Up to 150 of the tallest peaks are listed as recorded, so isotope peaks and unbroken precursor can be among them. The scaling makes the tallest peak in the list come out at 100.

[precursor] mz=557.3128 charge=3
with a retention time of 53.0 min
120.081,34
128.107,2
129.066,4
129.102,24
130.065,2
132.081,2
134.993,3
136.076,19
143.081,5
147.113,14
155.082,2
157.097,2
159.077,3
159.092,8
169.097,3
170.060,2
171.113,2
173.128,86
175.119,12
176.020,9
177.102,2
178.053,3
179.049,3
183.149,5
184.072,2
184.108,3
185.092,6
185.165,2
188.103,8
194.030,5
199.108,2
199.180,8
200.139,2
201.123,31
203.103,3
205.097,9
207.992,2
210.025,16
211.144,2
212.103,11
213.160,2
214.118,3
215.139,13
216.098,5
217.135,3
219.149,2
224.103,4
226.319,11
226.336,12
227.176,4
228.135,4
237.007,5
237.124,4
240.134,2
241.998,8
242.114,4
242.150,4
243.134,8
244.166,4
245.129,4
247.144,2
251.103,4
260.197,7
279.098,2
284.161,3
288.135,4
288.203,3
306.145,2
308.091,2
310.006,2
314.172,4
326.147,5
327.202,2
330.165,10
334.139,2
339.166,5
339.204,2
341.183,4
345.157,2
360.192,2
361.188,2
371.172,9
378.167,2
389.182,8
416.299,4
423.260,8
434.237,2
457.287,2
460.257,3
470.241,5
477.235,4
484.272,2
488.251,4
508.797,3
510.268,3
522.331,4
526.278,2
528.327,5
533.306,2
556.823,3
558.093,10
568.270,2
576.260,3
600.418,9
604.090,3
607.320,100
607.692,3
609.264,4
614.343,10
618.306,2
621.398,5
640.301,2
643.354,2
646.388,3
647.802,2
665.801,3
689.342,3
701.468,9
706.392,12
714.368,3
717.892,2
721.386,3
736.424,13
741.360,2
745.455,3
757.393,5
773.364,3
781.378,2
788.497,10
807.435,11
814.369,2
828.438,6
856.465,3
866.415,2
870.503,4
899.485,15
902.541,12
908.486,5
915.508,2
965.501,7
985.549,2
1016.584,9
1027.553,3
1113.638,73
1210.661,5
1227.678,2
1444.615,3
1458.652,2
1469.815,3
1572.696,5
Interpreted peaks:
147.113 y1
416.299 y3
600.418 y5
701.468 y6
788.497 y7
902.541 y8
1016.584 y9
508.797 y9(2+)
1113.638 y10
1227.678 y11
614.343 y11(2+)
1469.815 y13
201.123 b2
330.165 b3
129.102 y1-H2O
200.139 y3-NH3(2+)
1210.661 y11-NH3
173.128 a2
326.147 internal-NPN
Peptide: SLELNPNNSTALLRK
Probability: 0.98
Formula: C71H124N22O24; Backbone bonds with an ion: 11 of 14; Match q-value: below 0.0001; Protein: Protein SGT1 homolog (Sugt1, B0BN85); Taxon: Rattus norvegicus; Observed mass: 1668.917 Da; Order not shown by the fragments: S1-L2, A11-L12, L13-R14
Probable second peptide in the scan: FGTTVPFTSR/2 at m/z 556.79, with y1 175.119, b2 205.097, b3 306.145, y4 510.268, y5 607.320, y6 706.392, y7 807.435, y8 908.486, y9 965.501

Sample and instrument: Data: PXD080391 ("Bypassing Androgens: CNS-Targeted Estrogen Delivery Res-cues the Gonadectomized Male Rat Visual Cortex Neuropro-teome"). This sample is of Rattus norvegicus origin. Conditions of this sample: strain: Brown Norway; material: visual cortex. Proteolytic enzyme: trypsin. The peptides were measured on Orbitrap Exploris 480.